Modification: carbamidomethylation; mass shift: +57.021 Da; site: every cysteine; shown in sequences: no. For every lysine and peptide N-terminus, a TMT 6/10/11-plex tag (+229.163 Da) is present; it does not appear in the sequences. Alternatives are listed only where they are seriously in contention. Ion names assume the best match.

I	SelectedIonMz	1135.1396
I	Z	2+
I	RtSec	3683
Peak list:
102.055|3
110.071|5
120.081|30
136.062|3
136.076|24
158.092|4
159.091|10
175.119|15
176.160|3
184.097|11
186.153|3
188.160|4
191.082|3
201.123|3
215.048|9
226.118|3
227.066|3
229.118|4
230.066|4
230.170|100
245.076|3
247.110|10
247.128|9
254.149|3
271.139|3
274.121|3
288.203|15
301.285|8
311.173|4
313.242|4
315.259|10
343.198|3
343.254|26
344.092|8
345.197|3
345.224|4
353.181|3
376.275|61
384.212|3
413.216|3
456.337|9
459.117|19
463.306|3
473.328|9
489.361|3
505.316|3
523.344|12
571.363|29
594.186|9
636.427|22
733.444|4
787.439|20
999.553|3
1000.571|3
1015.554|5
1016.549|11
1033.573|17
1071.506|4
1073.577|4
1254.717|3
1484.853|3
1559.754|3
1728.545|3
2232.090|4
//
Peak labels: 376.275 = y1 +K | 523.344 = y2 +F | 636.427 = y3 +L | 1254.717 = y9 | 343.254 = b1 +L | 456.337 = b2 +L | 571.363 = b3 +D | 787.439 = b5 +TD | 1015.554 = b7 +LD | 733.444 = y4-H2O | 315.259 = a1 | 120.081 = immonium F | 230.170 = whole tag
Sequences that fit: {"LLDTDLDGVVTFDLFK": "99%"}
Modified residues: only the fixed ones
Chemical formula: C100[13C]8H171N19[15N]2O31
Theoretical neutral mass: 2268.2659 Da
Precursor error: -0.6 ppm
From protein: Calpain-1 catalytic subunit (Capn1, O35350)
Organism: Mus musculus

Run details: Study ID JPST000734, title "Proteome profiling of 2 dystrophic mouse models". Species of origin: Mus musculus. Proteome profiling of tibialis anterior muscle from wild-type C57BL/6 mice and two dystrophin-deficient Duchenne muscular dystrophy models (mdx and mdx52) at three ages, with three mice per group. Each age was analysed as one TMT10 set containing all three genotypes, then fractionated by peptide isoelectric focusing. Experimental condition: strain: C57BL/6 background; material: tibialis anterior muscle; health: mixed: healthy and Duchenne muscular dystrophy models; time: 16 weeks of age; multiplexed genotypes: wild type, mdx, mdx52 (3 mice each); fraction: IEF fraction 07. Proteins were digested with trypsin. Data were collected with HCD fragmentation on Q Exactive.